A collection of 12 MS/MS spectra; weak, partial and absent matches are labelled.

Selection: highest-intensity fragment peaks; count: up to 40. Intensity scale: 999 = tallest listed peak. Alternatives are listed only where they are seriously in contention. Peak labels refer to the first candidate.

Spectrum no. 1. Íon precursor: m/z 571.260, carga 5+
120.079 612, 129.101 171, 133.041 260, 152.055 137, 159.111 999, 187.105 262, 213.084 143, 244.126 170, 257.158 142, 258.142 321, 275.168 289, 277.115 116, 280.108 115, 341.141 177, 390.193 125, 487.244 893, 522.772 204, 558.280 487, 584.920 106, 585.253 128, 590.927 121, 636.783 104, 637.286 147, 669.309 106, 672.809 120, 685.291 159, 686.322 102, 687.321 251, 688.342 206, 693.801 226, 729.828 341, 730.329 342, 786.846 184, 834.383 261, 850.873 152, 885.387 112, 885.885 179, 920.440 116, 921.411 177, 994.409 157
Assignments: y2 (275.17); y3 (390.19); y4 (487.24); y4++ (244.13); y5 (558.28); y6 (687.32); y7 (834.38); y8 (994.41); b2 (187.11); b8 (920.44); b11++ (637.29); b12++ (672.81); b13++ (729.83); b14++ (786.85); b15++ (850.87); y1-H2O (129.10); y2-H2O (257.16); y2-NH3 (258.14); b6-NH3 (669.31); b16-H2O++ (885.39); b16-NH3++ (885.89); b17-NH3++ (921.41); a2 (159.11); int PD (213.08); int FE (277.12); int PDQ (341.14); imm. F (120.08); imm. C(cam) (133.04); b13++ isotope (730.33)
Putative peptide: SVEDVRPHHTDANNQSAC(+57.02)FEAPDQK (confident)

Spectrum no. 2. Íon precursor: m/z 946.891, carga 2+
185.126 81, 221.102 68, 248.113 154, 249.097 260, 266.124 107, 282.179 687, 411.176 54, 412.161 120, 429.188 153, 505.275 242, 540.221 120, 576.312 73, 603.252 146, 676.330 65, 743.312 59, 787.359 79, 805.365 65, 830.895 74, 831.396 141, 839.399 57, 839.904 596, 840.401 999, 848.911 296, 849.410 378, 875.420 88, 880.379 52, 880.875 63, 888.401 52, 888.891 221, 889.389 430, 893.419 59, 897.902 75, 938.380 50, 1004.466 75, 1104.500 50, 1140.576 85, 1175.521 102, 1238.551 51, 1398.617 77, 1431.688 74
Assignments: y1 (185.13); y2 (282.18); y5 (603.25); b2 (266.12); b3 (429.19); y5-H3PO4 (505.28); y6-H3PO4 (576.31); y7-H3PO4 (743.31); y11-H3PO4 (1238.55); b2-H2O (248.11); b2-NH3 (249.10); b3-H2O (411.18); b3-NH3 (412.16); b4-NH3 (540.22); b5-NH3 (676.33); b6-NH3 (805.37); precursor-H3PO4++ (897.90); precursor-NH3++ (938.38)
Putative peptide: QHYQK(+8.01)ETES(+79.97)APGS(+79.97)PR(+10.01) (probable) or QHYQK(+8.01)ET(+79.97)ESAPGS(+79.97)PR(+10.01) (unlikely)

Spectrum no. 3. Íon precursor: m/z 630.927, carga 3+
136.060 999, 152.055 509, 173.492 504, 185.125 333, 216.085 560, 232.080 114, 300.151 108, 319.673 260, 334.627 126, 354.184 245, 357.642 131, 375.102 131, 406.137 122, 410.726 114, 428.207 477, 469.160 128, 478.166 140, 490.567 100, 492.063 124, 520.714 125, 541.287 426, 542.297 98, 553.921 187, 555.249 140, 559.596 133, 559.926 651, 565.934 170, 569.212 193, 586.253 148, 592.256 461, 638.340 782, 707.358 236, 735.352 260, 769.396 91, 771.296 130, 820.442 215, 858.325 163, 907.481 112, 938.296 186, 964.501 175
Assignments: y1 (185.13); y2 (300.15); y3 (428.21); y4 (541.29); y5 (638.34); y5++ (319.67); y6-H3PO4 (707.36); y6-H3PO4++ (354.18); y7-H3PO4 (820.44); y7-H3PO4++ (410.73); y8-H3PO4 (907.48); y9-H3PO4 (964.50); b3-H2O (375.10); b7-H2O++ (406.14); b9-H2O++ (478.17); y4 isotope (542.30)
Putative peptide: QPS(+79.97)PSHDGSLS(+79.97)PLQDR(+10.01) (likely) or QPSPS(+79.97)HDGSLS(+79.97)PLQDR(+10.01) (unlikely)

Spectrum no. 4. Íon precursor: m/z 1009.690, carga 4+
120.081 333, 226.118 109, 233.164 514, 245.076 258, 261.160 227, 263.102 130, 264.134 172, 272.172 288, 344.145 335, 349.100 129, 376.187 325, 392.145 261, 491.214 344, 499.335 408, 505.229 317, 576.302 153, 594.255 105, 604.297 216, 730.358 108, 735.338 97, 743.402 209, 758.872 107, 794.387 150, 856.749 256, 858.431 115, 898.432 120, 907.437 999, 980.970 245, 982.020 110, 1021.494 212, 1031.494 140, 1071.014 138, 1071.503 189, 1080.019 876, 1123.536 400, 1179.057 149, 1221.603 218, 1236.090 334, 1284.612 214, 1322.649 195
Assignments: y2 (272.17); y4 (499.34); y6 (743.40); y7 (858.43); y8 (1021.49); y10 (1221.60); y11 (1322.65); y12++ (730.36); y13++ (758.87); y14++ (794.39); y16++ (907.44); y17++ (980.97); y18++ (1031.49); y19++ (1080.02); y20++ (1123.54); y22++ (1236.09); y23++ (1284.61); y23+++ (856.75); b2 (261.16); b3 (376.19); b4 (505.23); b5 (604.30); b6 (735.34); y16-H2O++ (898.43); y19-H2O++ (1071.01); y19-NH3++ (1071.50); y21-NH3++ (1179.06); a2 (233.16); a5 (576.30); int PQ (226.12); int DE (245.08); int FD (263.10); int DEV (344.15); int MGC(+57.02) (349.10); int FDE (392.15); int FDEV (491.21); imm. F (120.08)
Putative peptide: IFDEVMGC(+57.02)FSDS(+79.97)PPQSPTFPEAGHTSLYDEDKVPR (likely) or IFDEVMGC(+57.02)FS(+79.97)DSPPQSPTFPEAGHTSLYDEDKVPR (unlikely)

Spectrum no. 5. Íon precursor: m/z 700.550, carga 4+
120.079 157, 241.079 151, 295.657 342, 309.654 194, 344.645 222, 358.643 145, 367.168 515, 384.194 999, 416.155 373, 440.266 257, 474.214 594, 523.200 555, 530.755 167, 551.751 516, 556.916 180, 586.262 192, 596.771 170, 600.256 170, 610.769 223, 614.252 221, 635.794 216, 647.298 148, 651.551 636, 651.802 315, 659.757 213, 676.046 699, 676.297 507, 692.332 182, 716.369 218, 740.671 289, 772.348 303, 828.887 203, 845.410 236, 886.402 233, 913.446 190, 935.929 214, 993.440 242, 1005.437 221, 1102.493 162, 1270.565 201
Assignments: y3 (440.27); y5 (716.37); y6 (845.41); y7 (1005.44); y8 (1102.49); y8++ (551.75); b6++ (358.64); b7++ (416.16); b9++ (523.20); b11++ (659.76); y9-H3PO4++ (586.26); y10-H3PO4++ (635.79); y11-H3PO4++ (692.33); y12-H3PO4++ (772.35); y13-H3PO4++ (828.89); y14-H3PO4++ (886.40); y15-H3PO4++ (935.93); b4-H3PO4 (384.19); b6-H3PO4++ (309.65); b7-H3PO4++ (367.17); b9-H3PO4++ (474.21); b10-H3PO4++ (530.76); b11-H3PO4++ (610.77); precursor-H3PO4++++ (676.05); imm. F (120.08); precursor-H3PO4++++ isotope (676.30)
Putative peptide: RSAS(+79.97)PHDVDLC(+57.02)LVS(+79.97)PC(+57.02)EFEHRK (likely) or RS(+79.97)ASPHDVDLC(+57.02)LVS(+79.97)PC(+57.02)EFEHRK (unlikely)

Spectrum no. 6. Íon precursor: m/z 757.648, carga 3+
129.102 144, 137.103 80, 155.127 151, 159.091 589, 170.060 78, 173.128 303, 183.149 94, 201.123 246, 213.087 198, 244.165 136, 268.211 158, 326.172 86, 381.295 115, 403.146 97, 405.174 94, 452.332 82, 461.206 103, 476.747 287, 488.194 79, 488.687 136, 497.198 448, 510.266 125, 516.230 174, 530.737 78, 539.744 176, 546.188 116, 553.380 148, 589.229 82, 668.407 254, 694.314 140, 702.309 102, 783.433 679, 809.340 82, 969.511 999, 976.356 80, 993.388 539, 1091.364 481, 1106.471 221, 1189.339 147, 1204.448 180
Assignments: y1 (155.13); y2 (268.21); y3 (381.30); y4 (452.33); y5 (553.38); y6 (668.41); y7 (783.43); y8 (969.51); b5 (510.27); b10 (1189.34); y8-NH3++ (476.75); b7-H3PO4 (694.31); b8-H3PO4 (809.34); b8-H3PO4++ (405.17); b10-H3PO4 (1091.36); b10-H3PO4++ (546.19); b11-H3PO4 (1204.45); int DDTA (403.15); imm. W (159.09)
Putative peptide: R(+10.01)GTGQS(+79.97)DDS(+79.97)DIWDDTALIK(+8.01) (confident)

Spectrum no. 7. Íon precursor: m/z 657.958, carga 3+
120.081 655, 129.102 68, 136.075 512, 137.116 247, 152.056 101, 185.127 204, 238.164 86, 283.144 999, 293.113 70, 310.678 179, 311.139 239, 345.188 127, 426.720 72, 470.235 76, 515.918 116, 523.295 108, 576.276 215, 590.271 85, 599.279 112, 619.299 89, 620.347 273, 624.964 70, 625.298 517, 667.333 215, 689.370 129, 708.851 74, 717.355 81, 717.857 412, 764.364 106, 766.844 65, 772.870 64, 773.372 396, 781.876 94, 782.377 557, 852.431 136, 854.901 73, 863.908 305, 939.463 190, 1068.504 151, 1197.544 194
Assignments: y1 (185.13); y4 (523.30); y5 (620.35); y5++ (310.68); y12++ (766.84); b2 (311.14); y6-H3PO4 (689.37); y6-H3PO4++ (345.19); y7-H3PO4 (852.43); y7-H3PO4++ (426.72); y8-H3PO4 (939.46); y8-H3PO4++ (470.24); y9-H3PO4 (1068.50); y10-H3PO4 (1197.54); y10-H3PO4++ (599.28); y11-H3PO4++ (667.33); y12-H3PO4++ (717.86); y13-H3PO4++ (782.38); y14-H3PO4++ (863.91); a2 (283.14); precursor-H3PO4+++ (625.30); int TK(+8.01) (238.16); int YE (293.11); imm. F (120.08); imm. Y (136.08)
Putative peptide: FYETK(+8.01)EESYS(+79.97)PSK(+8.01)DR(+10.01) (confident)

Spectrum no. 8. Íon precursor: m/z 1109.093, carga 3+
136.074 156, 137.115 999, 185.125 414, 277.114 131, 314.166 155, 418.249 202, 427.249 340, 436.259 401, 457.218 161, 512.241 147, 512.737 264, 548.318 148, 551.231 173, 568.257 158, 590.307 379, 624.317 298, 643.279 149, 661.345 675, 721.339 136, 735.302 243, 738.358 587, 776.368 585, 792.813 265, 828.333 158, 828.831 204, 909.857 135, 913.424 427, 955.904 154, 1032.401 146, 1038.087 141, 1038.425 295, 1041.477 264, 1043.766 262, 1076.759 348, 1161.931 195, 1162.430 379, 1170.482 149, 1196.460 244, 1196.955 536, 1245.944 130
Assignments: y1 (185.13); y2 (314.17); y3 (427.25); y4 (590.31); y5 (661.35); y6 (776.37); y7 (913.42); y7++ (457.22); y8 (1041.48); y10++ (643.28); y18++ (1162.43); b4 (436.26); b6 (624.32); b7 (738.36); y8-H2O++ (512.24); y8-NH3++ (512.74); y12-H3PO4++ (735.30); y13-H3PO4++ (792.81); y14-H3PO4++ (828.33); y15-H3PO4++ (909.86); b4-H2O (418.25); b7-NH3 (721.34); imm. Y (136.07); y14-H3PO4++ isotope (828.83)
Putative peptide: GLK(+8.01)EGMNPS(+79.97)YDEYADS(+79.97)DEDQHDAYLER(+10.01) (probable)

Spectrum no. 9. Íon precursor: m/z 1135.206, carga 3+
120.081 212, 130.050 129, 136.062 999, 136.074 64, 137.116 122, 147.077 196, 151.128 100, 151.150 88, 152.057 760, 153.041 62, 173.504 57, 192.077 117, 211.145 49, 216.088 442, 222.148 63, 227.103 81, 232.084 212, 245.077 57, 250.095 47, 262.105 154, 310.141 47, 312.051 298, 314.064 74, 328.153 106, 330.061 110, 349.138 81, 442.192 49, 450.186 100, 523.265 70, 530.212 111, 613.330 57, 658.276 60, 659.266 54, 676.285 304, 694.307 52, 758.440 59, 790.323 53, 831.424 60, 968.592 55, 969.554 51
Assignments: -
Putative peptide: not identified

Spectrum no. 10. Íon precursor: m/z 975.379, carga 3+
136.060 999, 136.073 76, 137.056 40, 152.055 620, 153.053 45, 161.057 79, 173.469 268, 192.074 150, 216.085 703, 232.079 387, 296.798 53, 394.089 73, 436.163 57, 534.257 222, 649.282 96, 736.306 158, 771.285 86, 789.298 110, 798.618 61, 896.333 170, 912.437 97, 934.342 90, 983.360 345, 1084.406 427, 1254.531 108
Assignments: -
Putative peptide: no confident match

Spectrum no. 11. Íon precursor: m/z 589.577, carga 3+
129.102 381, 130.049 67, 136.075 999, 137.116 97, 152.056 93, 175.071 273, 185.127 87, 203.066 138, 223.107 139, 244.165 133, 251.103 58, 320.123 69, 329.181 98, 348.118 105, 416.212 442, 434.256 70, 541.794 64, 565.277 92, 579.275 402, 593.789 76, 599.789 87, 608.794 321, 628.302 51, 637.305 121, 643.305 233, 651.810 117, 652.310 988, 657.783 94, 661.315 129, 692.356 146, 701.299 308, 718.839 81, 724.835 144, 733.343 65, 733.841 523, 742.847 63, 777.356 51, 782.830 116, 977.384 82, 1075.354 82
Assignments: y1 (185.13); y3 (329.18); y4 (416.21); y5 (579.28); y6 (692.36); y11++ (657.78); y12++ (701.30); y13++ (782.83); b2 (203.07); b9 (1075.35); y10-H3PO4++ (565.28); y11-H3PO4++ (608.79); y12-H3PO4++ (652.31); y13-H3PO4++ (733.84); y14-H3PO4++ (777.36); b3-H2O (348.12); b9-H3PO4 (977.38); a2 (175.07); int SY-CO (223.11); int SY (251.10); imm. Y (136.08)
Putative peptide: DSYSSS(+79.97)R(+10.01)SDLYSSGR(+10.01) (possible) or DSYSSSR(+10.01)S(+79.97)DLYSSGR(+10.01) (unlikely) or DSYSS(+79.97)SR(+10.01)SDLYSSGR(+10.01) (unlikely)

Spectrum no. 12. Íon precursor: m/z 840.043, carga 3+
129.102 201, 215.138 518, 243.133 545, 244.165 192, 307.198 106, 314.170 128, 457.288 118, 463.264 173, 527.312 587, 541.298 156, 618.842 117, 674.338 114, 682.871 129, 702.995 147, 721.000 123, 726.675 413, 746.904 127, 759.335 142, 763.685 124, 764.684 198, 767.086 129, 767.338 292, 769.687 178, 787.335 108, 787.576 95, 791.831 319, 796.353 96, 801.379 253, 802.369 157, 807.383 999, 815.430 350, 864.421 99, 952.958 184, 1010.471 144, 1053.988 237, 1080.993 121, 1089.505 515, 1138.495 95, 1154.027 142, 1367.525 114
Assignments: y4 (457.29); y5++ (307.20); y9++ (527.31); y14++ (864.42); y19++ (1138.50); y19+++ (759.34); b2 (243.13); b3 (314.17); y1-H2O (129.10); y11-H3PO4++ (618.84); y12-H3PO4++ (682.87); y13-H3PO4++ (746.90); y14-H3PO4++ (815.43); y16-H3PO4++ (952.96); y17-H3PO4++ (1010.47); y18-H3PO4++ (1053.99); y19-H3PO4++ (1089.51); y20-H3PO4++ (1154.03); b12-H3PO4 (1367.53); a2 (215.14); precursor-H3PO4+++ (807.38)
Putative peptide: LEASDC(+57.02)DHQQNS(+79.97)PTLERPGRK (confident)

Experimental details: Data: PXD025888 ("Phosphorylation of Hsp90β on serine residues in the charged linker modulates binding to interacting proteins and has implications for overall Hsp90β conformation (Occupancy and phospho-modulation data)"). The sample under study is from Homo sapiens. The data come from Orbitrap Fusion.